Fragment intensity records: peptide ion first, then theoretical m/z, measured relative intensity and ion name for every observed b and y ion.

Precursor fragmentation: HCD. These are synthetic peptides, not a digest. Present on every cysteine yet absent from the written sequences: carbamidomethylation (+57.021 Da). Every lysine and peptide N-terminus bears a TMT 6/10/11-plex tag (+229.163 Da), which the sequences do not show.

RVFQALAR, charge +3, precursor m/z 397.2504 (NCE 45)
175.119 999 y1
193.639 320 b1++
243.174 30 b2++
246.156 290 y2
316.708 110 b3++
359.240 210 y3
380.737 370 b4++
386.271 70 b1
416.256 60 b5++
430.277 300 y4
472.798 10 b6++
485.340 20 b2
508.316 10 b7++
558.336 130 y5
632.408 160 b3
705.404 130 y6
760.467 130 b4
804.473 100 y7
831.504 40 b5

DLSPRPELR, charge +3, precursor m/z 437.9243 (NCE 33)
175.119 411 y1
257.653 176 y4++
288.203 999 y2
345.197 588 b1
384.230 176 y6++
399.737 353 b5++
448.264 59 b6++
458.281 294 b2
484.288 764 y8++
512.785 823 b7++
514.298 411 y4
545.313 294 b3
569.327 118 b8++

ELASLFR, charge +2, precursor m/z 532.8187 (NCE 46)
175.119 999 y1
322.187 110 y2
359.213 539 b1
435.271 40 y3
472.297 370 b2
522.303 70 y4
543.334 529 b3
593.341 70 y5
630.366 579 b4
706.425 140 y6
743.450 60 b5